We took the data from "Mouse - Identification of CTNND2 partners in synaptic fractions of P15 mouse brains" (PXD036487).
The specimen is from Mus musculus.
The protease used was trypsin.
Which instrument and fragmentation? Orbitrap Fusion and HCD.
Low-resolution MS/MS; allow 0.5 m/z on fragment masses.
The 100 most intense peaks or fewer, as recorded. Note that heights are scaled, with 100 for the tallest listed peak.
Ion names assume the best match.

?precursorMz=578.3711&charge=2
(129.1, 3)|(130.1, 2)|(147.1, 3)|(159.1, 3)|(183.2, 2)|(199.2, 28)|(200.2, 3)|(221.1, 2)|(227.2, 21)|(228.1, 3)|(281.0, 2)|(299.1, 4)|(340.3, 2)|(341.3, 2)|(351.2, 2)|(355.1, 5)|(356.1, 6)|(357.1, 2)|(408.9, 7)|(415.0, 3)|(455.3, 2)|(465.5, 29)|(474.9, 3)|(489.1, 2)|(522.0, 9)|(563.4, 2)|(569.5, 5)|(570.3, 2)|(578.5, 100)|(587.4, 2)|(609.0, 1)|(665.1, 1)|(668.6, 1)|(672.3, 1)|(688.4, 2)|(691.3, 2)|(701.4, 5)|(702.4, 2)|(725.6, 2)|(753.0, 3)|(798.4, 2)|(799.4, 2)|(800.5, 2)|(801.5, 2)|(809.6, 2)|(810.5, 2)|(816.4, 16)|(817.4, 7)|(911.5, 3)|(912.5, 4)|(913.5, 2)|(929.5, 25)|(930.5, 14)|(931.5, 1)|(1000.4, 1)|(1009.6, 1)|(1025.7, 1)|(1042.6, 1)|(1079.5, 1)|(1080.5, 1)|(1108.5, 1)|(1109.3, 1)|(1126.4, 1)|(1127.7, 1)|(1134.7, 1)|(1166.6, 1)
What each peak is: 465.5 (y(8)^2), 199.2 (a(2)), 929.5 (y(8)), 227.2 (b(2)), 816.4 (y(7)), 930.5 (y(8) 13C), 522.0 (y(9)^2), 408.9 (y(7)^2), 817.4 (y(7) 13C), 701.4 (y(6)), 569.5 (p-H2O^2), 912.5 (y(8)-NH3), 129.1 (y(1)-H2O), 147.1 (y(1)), 911.5 (y(8)-H2O), 340.3 (b(3)), 798.4 (y(7)-H2O), 702.4 (y(6) 13C), 913.5 (y(8)-NH3 13C), 455.3 (b(4)), 351.2 (y(6)^2), 1009.6 (b(9)), 1042.6 (y(9)), 1025.7 (y(9)-NH3)
First choice: LILDLLAEKK [very high]
PTMs: none; Error: +0.2 ppm; Intensity explained: 52%; Bonds covered: 5 of 9; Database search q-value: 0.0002; Order not fixed by the main ion series: L5-K9